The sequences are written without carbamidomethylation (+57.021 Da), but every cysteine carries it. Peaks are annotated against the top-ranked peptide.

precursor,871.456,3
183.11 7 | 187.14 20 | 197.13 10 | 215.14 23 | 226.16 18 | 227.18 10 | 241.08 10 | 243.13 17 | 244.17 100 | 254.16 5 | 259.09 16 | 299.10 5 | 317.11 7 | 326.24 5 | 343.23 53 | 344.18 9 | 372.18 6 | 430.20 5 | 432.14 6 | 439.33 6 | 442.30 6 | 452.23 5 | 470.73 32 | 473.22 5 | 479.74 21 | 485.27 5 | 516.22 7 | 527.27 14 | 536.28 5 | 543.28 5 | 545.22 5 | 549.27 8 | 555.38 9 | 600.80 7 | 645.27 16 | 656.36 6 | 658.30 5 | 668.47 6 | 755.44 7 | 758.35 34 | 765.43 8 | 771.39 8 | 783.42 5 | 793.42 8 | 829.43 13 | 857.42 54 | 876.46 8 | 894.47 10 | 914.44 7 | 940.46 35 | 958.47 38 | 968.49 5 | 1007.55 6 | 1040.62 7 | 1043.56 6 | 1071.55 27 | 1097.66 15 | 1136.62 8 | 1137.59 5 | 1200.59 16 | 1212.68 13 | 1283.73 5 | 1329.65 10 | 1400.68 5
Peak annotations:
- y2 +PK, 244.17
- y3 +V, 343.23
- y4 +V, 442.30
- y5 +L, 555.38
- y6 +L, 668.47
- y10, 1040.62
- y11 +G, 1097.66
- y12 +D, 1212.68
- y13 +A, 1283.73
- b2 +RP, 254.16
- b4 +M[Oxidation]D, 516.22
- b5 +E, 645.27
- b6 +L, 758.35
- b7 +V, 857.42
- b8 +T, 958.47
- b8++, 479.74
- b9 +L, 1071.55
- b9++, 536.28
- b10 +E, 1200.59
- b10++, 600.80
- b11 +E, 1329.65
- b12 +A, 1400.68
- y2-H2O, 226.16
- b4-CH4SO, 452.23
- b7-CH4SO, 793.42
- b8-CH4SO, 894.47
- b8-H2O, 940.46
- b8-H2O++, 470.73
- b9-CH4SO, 1007.55
- b9-H2O++, 527.27
- a7, 829.43
- a9, 1043.56
- internal TL-CO, 187.14
- internal VP, 197.13
- internal TL, 215.14
- internal IL, 227.18
- internal EE-H2O, 241.08
- internal EL, 243.13
- internal EE, 259.09
- internal DGGS, 317.11
- internal LLV, 326.24
- internal TLE, 344.18
- internal LEE, 372.18
- internal TLEE, 473.22
Leading candidate: RPM[Oxidation]DELVTLEEADGGSDILLVVPK, probability 98%
Modified residues: oxidation on M3; Formula: C113H190N28O40S; Calculated monoisotopic mass: 2611.3415 Da; Cleavages seen: 17 of 23; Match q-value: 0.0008; Measured neutral mass: 2611.346 Da; Residues the ladder does not order: R1-P2, M3-D4, G15-I18, P23-K24

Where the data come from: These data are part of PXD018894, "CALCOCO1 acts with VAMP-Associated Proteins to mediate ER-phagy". The sample derives from Homo sapiens. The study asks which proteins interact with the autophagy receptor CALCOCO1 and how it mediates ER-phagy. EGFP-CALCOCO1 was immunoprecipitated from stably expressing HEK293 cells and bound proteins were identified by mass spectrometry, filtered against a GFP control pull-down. The sample: strain: Flp-In T-REx HEK293; material: cell lysate; genotype: stable expression of EGFP-CALCOCO1; treatment: bait: EGFP-CALCOCO1; extract: GFP immunoprecipitate. For digestion, trypsin was used. Note that the data were acquired on Q Exactive with HCD fragmentation.